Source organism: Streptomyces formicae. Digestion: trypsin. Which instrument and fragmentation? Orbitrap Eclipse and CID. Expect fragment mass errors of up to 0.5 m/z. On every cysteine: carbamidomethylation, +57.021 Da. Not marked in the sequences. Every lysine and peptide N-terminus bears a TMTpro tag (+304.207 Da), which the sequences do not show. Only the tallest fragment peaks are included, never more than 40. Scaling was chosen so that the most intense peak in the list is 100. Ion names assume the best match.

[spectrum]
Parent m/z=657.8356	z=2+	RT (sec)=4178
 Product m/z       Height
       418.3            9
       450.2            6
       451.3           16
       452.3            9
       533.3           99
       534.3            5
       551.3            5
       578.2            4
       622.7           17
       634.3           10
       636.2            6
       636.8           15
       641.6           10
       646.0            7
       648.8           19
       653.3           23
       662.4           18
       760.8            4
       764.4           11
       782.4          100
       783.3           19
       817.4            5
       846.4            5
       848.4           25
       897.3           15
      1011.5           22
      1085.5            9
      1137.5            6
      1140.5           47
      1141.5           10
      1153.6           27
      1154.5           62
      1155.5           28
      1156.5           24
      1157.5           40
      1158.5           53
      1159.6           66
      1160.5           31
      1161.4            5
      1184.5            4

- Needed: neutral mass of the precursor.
  1313.657 Da, i.e. (m/z − 1.00728) × 2.

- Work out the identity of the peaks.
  {"653.3": "y4", "782.4": "y5", "897.3": "y6", "418.3": "b1", "533.3": "b2", "662.4": "b3", "848.4": "b4", "1011.5": "b5", "1140.5": "b6", "450.2": "y3-NH3", "636.2": "y4-NH3", "764.4": "y5-H2O", "634.3": "a3", "648.8": "precursor-H2O 2+", "534.3": "b2 13C", "783.3": "y5 13C", "1141.5": "b6 13C"}

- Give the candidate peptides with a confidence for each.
  - LDEWYER (99%)

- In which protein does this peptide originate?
  Siderophore biosynthesis non-ribosomal peptide synthetase modules (KY5_3423, A0A291Q9R1), residues 1829 to 1835.

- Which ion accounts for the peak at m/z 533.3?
  The peak at m/z 533.3 is assigned to b2, which represents the first 2 residues (LD), charge 1+.